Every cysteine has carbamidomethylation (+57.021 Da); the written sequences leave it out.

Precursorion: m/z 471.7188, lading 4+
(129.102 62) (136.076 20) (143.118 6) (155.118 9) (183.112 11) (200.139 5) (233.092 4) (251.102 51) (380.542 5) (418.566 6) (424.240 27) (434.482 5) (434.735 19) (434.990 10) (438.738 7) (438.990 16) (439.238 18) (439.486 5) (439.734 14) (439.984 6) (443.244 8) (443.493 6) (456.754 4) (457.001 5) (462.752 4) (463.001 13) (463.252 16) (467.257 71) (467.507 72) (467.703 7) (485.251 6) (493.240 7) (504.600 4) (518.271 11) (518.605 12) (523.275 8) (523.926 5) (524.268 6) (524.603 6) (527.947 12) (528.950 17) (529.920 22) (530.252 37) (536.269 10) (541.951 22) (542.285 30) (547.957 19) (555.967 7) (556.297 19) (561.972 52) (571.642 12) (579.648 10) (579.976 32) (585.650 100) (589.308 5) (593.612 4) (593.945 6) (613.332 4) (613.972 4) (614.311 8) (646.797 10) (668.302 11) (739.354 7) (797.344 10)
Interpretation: DYQGKTEKHESQRDY
Probability: 90%
PTMs: none | Molecular formula: C79H118N24O30 | Precursor mass error: +0.8 ppm | Explained intensity: 17% | Bond coverage: 6 of 14 | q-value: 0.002 | Taxon: Homo sapiens | Precursor neutral mass: 1882.846 Da | Stretches of unproven order: D1-Q3, G4-K5, T6-K8, S11-R13, D14-Y15
Assignments:
m/z 136.08: Imm-Y
m/z 251.10: a2
m/z 467.70: y7(2+)
m/z 493.24: y12(3+)
m/z 529.92: b13(3+)
m/z 530.25: b13(3+) M+1
m/z 646.80: y10(2+)
m/z 668.30: y5
m/z 739.35: y12(2+)
m/z 797.34: y6

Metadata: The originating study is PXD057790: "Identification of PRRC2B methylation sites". Sample from Homo sapiens. Sample details: strain: HEK 293T; extract: chymotrypsin digest. The digest was prepared with chymotrypsin. Instrument: Q Exactive; fragmentation: HCD.